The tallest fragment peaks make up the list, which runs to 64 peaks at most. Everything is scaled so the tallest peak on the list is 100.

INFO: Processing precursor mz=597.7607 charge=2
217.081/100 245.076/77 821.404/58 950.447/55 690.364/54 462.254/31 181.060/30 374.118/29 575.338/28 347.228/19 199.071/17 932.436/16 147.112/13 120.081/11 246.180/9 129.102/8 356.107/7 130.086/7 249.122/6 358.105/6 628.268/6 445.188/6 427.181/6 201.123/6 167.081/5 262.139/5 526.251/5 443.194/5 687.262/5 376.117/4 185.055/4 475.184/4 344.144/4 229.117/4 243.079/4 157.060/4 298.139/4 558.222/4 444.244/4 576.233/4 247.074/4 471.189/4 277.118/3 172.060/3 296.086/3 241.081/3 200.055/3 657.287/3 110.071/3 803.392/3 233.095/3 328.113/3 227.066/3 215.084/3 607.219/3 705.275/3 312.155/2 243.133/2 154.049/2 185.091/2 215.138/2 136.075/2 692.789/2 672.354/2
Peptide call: DEEMDIDTVK, probability 99%
Modified residues: none | Molecular formula: C48H79N11O22S | Precursor mass error: -4.5 ppm | Backbone bonds with an ion: 8 of 9 | Protein match: Snurportin-1 (SNUPN, O95149) | Position in protein: 83-92 | Protein's organism: Homo sapiens | Neutral mass: 1193.507 Da | Order not fixed by the main ion series: D1-E2
Annotation: 217.081 [a2+] | 245.076 [b2+] | 821.404 [y7+] | 950.447 [y8+] | 690.364 [y6+] | 462.254 [y4+] | 374.118 [b3+] | 575.338 [y5+] | 347.228 [y3+] | 932.436 [y8-H2O+] | 147.112 [y1+] | 246.180 [y2+] | 129.102 [y1-H2O+] | 356.107 [b3-H2O+] | 130.086 [y1-NH3+] | 358.105 [internal-EMD-H2O] | 445.188 [internal-DIDT] | 201.123 [internal-TV] | 376.117 [internal-EMD] | 475.184 [internal-MDID] | 344.144 [internal-DID] | 229.117 [internal-DI] | 444.244 [y4-H2O+] | 247.074 [internal-MD] | 803.392 [y7-H2O+] | 227.066 [b2-H2O+] | 672.354 [y6-H2O+]

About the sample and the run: In terms of species, the sample is from Homo sapiens. The experiment used HCD for fragmentation.